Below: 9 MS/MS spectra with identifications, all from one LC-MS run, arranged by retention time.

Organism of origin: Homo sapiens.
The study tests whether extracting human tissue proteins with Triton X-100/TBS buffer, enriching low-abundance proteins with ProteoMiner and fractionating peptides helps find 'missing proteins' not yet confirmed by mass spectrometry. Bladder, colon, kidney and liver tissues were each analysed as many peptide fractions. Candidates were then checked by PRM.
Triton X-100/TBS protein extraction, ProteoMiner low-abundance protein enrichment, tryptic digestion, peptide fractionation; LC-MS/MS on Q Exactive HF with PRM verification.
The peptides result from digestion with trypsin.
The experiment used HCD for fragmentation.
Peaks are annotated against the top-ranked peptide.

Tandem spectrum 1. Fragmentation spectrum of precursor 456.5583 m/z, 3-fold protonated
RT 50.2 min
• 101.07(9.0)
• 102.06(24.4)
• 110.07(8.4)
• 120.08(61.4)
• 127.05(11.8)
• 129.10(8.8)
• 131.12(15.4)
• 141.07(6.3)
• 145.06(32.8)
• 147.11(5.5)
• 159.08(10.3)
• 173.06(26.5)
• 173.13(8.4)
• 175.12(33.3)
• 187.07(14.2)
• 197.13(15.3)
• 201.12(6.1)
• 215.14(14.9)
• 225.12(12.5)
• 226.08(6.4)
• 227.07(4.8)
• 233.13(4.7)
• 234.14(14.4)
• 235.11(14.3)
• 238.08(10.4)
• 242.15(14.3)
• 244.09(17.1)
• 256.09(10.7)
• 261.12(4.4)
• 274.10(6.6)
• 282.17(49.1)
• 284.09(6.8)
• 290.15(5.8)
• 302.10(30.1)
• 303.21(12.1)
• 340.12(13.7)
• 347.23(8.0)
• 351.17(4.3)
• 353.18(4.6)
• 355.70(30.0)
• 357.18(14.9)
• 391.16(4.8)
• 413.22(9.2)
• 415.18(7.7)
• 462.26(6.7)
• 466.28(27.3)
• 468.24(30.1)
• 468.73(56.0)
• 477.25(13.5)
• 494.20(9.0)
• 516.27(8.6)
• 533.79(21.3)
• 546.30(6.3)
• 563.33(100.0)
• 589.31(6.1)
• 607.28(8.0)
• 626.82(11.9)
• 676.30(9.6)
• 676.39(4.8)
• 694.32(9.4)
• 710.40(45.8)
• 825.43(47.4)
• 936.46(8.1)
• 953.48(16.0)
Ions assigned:
y1 175.12
y2 303.21
y3 466.28
y4 563.33
y4^2 282.17
y5 710.40
y5^2 355.70
y6 825.43
y6^2 413.22
y7 953.48
y7^2 477.25
y8^2 533.79
y10^2 626.82
b2 173.06
b3 302.10
b4 415.18
y4-17 546.30
y7-17 936.46
y7-18^2 468.24
y7-17^2 468.73
y9-18^2 589.31
b3-18 284.09
a2 145.06
a3 274.10
GE-28 internal 159.08
GE internal 187.07
PY-28 internal 233.13
LQ internal 242.15
QD internal 244.09
PY internal 261.12
LQD internal 357.18
QDF internal 391.16
immonium Q 101.07
immonium E 102.06
immonium F 120.08
What it could be: {"N[Deamidated]GELQDFPYKR": "almost certain"}
Protein: Protein-arginine deiminase type-3 (PADI3, Q9ULW8)
Order not fixed by the main ion series: none

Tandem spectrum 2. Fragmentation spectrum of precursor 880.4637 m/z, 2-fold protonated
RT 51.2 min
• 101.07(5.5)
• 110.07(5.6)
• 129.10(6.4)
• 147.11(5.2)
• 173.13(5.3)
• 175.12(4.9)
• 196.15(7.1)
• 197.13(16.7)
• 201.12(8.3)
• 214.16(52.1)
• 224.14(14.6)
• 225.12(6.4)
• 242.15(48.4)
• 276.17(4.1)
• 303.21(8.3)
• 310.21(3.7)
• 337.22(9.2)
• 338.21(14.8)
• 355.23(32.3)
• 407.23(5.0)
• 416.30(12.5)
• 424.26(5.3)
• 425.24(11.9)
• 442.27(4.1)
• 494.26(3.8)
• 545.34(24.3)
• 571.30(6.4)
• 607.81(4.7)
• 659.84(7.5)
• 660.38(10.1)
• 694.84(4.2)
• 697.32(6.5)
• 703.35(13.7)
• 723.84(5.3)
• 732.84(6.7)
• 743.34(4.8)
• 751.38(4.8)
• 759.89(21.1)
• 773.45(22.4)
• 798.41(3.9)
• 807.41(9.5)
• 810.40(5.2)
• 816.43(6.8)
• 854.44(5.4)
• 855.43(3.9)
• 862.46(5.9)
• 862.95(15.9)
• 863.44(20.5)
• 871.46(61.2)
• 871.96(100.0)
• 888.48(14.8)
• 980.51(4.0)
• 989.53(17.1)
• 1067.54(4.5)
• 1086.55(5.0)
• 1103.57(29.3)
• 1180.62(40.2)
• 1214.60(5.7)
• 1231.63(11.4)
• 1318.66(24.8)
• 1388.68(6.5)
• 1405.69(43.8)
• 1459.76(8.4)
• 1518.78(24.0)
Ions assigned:
y1 147.11
y2 303.21
y3 416.30
y4 545.34
y6 773.45
y7 888.48
y8 989.53
y9 1103.57
y10 1231.63
y11 1318.66
y11^2 659.84
y12 1405.69
y12^2 703.35
y13 1518.78
y13^2 759.89
y14^2 816.43
b2 242.15
b3 355.23
b4 442.27
b14^2 807.41
y1-18 129.10
y9-17 1086.55
y10-17 1214.60
y10-17^2 607.81
y12-17 1388.68
y12-17^2 694.84
y13-17^2 751.38
b2-18 224.14
b2-17 225.12
b3-18 337.22
b3-17 338.21
b4-18 424.26
b4-17 425.24
b8-18 854.44
b14-18^2 798.41
a1 101.07
a2 214.16
parent-18^2 871.46
parent-17^2 871.96
LS-28 internal 173.13
LS internal 201.12
What it could be: {"QLLSSQNTDLDELRK": "almost certain"}
Protein: TBC1 domain family member 22B (TBC1D22B, Q9NU19)
Order not fixed by the main ion series: L10-D11

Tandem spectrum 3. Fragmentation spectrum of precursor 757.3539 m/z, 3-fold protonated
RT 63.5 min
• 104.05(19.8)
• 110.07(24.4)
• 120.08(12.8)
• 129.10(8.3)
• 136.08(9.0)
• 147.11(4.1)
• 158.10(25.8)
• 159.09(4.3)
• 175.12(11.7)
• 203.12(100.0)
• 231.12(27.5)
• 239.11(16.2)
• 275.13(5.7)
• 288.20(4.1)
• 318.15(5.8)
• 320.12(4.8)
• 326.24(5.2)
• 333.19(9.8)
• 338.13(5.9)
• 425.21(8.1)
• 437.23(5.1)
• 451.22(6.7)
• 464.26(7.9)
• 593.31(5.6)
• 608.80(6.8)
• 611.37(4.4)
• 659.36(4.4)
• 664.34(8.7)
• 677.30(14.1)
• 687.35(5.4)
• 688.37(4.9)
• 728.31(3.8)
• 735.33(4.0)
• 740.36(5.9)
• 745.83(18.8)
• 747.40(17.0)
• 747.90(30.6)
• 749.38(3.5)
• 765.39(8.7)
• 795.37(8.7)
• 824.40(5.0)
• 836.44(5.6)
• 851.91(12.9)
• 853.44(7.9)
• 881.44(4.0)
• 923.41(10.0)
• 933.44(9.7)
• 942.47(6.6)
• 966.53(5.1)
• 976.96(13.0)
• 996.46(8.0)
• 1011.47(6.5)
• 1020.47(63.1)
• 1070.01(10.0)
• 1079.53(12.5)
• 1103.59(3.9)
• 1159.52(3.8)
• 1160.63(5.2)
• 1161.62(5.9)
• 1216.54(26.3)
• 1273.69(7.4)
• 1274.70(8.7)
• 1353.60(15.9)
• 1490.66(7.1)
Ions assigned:
y1 175.12
y4 464.26
y5 593.31
y6 664.34
y7 765.39
y9 996.46
y10 1159.52
y11 1216.54
y12 1353.60
y12^2 677.30
y13 1490.66
y13^2 745.83
y14^2 795.37
y15^2 851.91
y16^2 933.44
y17^2 976.96
y18^2 1020.47
y19^2 1070.01
b2 231.12
b3 318.15
y18-18^2 1011.47
a2 203.12
HH internal 275.13
SSY-18 internal 320.12
SSY internal 338.13
SSYL internal 451.22
immonium M 104.05
immonium H 110.07
immonium F 120.08
immonium Y 136.08
What it could be: {"MVSSYLVHHGYC[Carbamidomethyl]ATAEAFAR": "almost certain"}
Protein: Ran-binding protein 9 (RANBP9, Q96S59)
Order not fixed by the main ion series: C12-A13, A17-A19

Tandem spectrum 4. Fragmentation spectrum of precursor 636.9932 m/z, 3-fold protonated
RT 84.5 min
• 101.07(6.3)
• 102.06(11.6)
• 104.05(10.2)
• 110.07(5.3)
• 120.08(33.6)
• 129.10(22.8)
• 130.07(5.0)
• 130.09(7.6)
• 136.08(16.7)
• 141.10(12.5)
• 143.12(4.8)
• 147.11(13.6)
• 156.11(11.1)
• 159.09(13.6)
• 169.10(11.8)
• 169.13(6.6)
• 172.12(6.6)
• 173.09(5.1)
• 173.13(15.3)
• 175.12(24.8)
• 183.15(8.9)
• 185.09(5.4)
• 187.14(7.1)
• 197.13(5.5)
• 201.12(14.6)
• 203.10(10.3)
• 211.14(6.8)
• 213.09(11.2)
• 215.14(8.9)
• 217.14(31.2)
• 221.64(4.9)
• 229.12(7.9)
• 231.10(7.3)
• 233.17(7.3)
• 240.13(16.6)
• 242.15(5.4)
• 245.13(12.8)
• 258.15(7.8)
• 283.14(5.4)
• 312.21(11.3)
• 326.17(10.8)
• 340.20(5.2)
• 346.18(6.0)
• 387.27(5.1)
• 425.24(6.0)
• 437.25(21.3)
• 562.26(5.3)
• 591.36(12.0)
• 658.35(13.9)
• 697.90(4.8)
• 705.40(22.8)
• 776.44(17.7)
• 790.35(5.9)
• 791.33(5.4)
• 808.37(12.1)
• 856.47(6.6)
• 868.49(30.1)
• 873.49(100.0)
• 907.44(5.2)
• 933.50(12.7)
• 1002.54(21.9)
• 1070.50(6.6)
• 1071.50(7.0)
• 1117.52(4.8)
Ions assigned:
y1 175.12
y3 387.27
y5 591.36
y6 705.40
y7 776.44
y8 873.49
y8^2 437.25
y9 1002.54
b2 245.13
b3 346.18
b7 808.37
b8 907.44
y8-17 856.47
b7-18 790.35
b7-17 791.33
a2 217.14
PA-28 internal 141.10
PA internal 169.10
LT-28 internal 187.14
LT-18 internal 197.13
VE-28 internal 201.12
LT internal 215.14
VE internal 229.12
PAN internal 283.14
VEP internal 326.17
immonium E 102.06
immonium M 104.05
immonium F 120.08
What it could be: {"MLTFSNNVEPANGFLVR": "almost certain"}
Protein: Neuron navigator 1 (NAV1, Q8NEY1)
Order not fixed by the main ion series: M1-L2, F4-N7, G13-F14, L15-V16

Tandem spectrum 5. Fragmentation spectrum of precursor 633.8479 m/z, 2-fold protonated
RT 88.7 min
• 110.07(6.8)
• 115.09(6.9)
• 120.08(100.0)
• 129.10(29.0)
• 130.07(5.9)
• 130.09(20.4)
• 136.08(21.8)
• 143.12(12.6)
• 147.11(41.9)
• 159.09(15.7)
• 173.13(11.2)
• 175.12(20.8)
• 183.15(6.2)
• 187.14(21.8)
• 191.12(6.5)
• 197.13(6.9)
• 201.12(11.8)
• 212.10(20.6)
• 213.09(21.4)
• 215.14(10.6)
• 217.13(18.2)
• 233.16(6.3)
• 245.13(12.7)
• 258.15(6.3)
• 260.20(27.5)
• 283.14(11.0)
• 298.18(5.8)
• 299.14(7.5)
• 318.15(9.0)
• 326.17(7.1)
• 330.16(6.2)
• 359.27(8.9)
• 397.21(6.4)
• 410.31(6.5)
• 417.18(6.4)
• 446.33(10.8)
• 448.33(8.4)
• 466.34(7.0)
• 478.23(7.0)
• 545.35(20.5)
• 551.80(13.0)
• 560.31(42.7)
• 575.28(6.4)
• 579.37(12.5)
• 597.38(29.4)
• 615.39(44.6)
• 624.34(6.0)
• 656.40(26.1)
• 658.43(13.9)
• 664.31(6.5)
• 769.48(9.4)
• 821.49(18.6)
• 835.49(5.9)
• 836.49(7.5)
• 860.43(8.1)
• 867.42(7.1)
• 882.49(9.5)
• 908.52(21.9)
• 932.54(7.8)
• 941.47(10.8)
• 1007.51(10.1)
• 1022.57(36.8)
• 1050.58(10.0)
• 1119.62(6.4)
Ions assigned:
y1 147.11
y2 260.20
y3 359.27
y4 545.35
y5 658.43
y6 821.49
y7 908.52
y8 1022.57
y9 1119.62
y9^2 560.31
b2 245.13
y1-18 129.10
y1-17 130.09
y9-17^2 551.80
a2 217.13
PN internal 212.10
PNS internal 299.14
NSYI internal 478.23
PNSYI internal 575.28
immonium F 120.08
immonium Y 136.08
immonium W 159.09
What it could be: {"FPNSYIWVIK": "almost certain"}
Protein: Mitochondrial protein C2orf69 (C2orf69, Q8N8R5)
Order not fixed by the main ion series: none

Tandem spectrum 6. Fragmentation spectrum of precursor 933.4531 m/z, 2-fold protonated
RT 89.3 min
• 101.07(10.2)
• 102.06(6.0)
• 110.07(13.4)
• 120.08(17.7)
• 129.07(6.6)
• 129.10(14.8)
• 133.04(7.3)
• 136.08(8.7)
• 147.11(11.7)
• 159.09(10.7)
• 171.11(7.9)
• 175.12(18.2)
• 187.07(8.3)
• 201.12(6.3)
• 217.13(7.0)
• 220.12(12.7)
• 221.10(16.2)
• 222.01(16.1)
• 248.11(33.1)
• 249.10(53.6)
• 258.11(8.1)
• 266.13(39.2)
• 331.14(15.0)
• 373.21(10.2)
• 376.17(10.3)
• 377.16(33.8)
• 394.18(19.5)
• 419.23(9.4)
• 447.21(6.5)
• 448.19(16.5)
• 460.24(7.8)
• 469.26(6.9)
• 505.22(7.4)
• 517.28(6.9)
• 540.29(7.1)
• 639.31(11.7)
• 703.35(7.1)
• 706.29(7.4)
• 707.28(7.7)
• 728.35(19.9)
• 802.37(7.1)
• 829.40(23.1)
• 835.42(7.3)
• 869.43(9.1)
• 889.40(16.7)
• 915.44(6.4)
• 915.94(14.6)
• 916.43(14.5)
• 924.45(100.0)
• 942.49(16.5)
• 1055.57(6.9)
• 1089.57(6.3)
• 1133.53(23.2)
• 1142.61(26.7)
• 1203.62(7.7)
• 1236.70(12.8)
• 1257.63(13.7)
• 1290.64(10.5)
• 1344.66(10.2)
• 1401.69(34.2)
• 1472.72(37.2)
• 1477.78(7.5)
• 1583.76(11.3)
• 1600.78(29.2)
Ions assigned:
y1 175.12
y3 469.26
y4 540.29
y6 728.35
y7 829.40
y8 942.49
y9 1055.57
y10 1142.61
y11 1257.63
y12 1344.66
y13 1401.69
y14 1472.72
y15 1600.78
y16^2 869.43
b2 266.13
b3 394.18
y15-17 1583.76
b2-18 248.11
b2-17 249.10
b3-18 376.17
b3-17 377.16
b4-18 447.21
b4-17 448.19
b5-17 505.22
b7-18 706.29
b7-17 707.28
a1 101.07
parent-18^2 924.45
AG internal 129.07
SL internal 201.12
immonium H 110.07
immonium F 120.08
What it could be: {"QHQAGSDSLLTGMAFFR": "almost certain"}
Protein: CCR4-NOT transcription complex subunit 8 (CNOT8, Q9UFF9)
Order not fixed by the main ion series: G12-M13

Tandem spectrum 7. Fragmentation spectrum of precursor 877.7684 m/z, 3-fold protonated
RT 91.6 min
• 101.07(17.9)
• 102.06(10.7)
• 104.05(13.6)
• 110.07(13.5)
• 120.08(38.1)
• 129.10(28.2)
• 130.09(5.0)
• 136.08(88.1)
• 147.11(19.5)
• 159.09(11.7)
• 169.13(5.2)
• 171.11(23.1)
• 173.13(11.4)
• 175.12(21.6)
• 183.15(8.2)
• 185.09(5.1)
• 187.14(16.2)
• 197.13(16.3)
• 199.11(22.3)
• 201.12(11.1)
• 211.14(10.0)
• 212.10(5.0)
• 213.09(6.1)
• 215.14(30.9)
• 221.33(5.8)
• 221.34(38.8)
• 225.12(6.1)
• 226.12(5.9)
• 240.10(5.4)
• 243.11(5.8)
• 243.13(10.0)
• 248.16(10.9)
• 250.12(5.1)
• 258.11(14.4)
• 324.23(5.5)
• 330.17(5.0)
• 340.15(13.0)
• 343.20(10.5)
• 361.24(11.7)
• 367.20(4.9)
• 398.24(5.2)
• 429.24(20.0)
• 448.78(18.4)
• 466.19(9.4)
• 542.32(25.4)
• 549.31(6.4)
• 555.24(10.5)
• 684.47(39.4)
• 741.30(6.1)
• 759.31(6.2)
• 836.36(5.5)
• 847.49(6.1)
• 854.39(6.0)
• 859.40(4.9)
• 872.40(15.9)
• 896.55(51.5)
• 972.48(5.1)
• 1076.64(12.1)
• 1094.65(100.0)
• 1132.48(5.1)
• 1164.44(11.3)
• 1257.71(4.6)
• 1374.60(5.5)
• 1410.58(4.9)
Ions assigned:
y1 147.11
y2 248.16
y3 361.24
y6 684.47
y8 896.55
y8^2 448.78
y10 1094.65
y11 1257.71
b2 243.13
b8 759.31
b9 872.40
b11 1132.48
y1-18 129.10
y1-17 130.09
y10-18 1076.64
b2-18 225.12
b3-18 340.15
b6-18 555.24
b8-18 741.30
b9-18 854.39
a1 102.06
a2 215.14
a3 330.17
GL internal 171.11
PL-28 internal 183.15
PD-28 internal 185.09
PT internal 199.11
PL internal 211.14
PD internal 213.09
EQ-18 internal 240.10
QN internal 243.11
EQ internal 258.11
PLL internal 324.23
immonium Q 101.07
immonium M 104.05
immonium Y 136.08
What it could be: {"ELDSGAEGLMEQNYPTPDPLLLTK": "highly likely"}
Protein: FHF complex subunit HOOK-interacting protein 1A (FHIP1A, Q05DH4)
Order not fixed by the main ion series: E1-L2, D3-G8, M10-E11, Q12-N13, P15-T16, P17-D18, P19-L21

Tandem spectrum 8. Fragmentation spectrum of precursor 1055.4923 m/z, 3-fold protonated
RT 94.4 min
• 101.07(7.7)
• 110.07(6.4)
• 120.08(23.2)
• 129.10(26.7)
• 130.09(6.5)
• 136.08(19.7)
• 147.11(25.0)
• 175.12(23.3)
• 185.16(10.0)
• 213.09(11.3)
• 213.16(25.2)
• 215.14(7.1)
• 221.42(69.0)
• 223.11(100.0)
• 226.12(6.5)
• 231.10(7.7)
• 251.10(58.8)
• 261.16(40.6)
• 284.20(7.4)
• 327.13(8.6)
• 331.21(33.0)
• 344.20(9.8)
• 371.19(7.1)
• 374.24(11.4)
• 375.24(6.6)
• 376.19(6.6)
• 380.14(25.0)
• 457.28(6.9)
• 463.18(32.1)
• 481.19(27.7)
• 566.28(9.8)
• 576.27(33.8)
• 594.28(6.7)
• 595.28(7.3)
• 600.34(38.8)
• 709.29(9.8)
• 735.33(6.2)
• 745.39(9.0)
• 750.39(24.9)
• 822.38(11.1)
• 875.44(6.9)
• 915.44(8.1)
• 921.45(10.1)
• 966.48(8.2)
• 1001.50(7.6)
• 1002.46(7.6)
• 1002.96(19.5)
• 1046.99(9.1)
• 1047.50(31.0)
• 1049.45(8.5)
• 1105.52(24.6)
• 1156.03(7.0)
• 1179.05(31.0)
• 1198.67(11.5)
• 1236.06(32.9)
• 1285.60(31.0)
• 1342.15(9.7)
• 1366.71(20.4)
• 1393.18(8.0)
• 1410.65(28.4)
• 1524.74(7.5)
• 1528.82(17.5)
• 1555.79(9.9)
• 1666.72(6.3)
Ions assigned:
y1 147.11
y2 261.16
y3 374.24
y5 600.34
y8 1001.50
y12^2 750.39
y17^2 1047.50
y20^2 1236.06
y21^2 1285.60
y22^2 1342.15
b2 251.10
b3 380.14
b4 481.19
b5 594.28
y1-18 129.10
y1-17 130.09
b4-18 463.18
b5-18 576.27
a2 223.11
a5 566.28
LV-28 internal 185.16
ET-18 internal 213.09
LV internal 213.16
TL internal 215.14
ET internal 231.10
immonium H 110.07
immonium F 120.08
immonium Y 136.08
b5+i 595.28
What it could be: {"SYETLVDFDNHLDDIRNDWTNPEINK isolated at M+1": "highly likely"}
Protein: ER membrane protein complex subunit 8 (EMC8, O43402)
Order not fixed by the main ion series: S1-Y2, D7-D9, N10-D14, I15-D18, W19-N21, P22-E23

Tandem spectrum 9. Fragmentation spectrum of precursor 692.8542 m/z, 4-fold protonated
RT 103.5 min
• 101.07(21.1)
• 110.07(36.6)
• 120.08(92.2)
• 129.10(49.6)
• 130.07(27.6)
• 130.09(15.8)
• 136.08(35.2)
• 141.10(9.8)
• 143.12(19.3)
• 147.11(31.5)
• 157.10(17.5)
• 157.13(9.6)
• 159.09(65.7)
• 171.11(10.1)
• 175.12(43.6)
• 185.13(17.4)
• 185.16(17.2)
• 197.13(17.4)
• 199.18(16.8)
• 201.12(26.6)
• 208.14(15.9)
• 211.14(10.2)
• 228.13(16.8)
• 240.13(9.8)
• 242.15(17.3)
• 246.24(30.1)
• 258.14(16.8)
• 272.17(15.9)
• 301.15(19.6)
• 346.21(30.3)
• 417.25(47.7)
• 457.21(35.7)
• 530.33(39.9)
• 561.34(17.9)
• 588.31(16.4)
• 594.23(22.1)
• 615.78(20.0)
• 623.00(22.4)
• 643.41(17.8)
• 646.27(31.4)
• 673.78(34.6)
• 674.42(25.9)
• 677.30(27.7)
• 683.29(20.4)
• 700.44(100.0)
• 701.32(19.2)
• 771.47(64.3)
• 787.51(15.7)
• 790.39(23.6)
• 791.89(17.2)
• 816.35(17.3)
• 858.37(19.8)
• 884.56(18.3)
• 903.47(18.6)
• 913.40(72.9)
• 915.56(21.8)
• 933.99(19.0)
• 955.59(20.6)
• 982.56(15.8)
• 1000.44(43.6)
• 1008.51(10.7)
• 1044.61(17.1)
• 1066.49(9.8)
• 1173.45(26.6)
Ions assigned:
y1 147.11
y3 346.21
y4 417.25
y5 530.33
y6 643.41
y7 700.44
y8 771.47
y9 884.56
y10 955.59
b2 258.14
b9 1173.45
y1-18 129.10
y1-17 130.09
b2-18 240.13
AAV internal 242.15
GTAA internal 301.15
immonium Q 101.07
immonium F 120.08
immonium Y 136.08
What it could be: {"EKYC[Carbamidomethyl]TFNDDIQGTAAVALAGLLAAQK": "highly likely"}
Protein: NAD-dependent malic enzyme, mitochondrial (ME2, P23368)
Order not fixed by the main ion series: E1-K2, Y3-D9, I10-V16, A24-Q25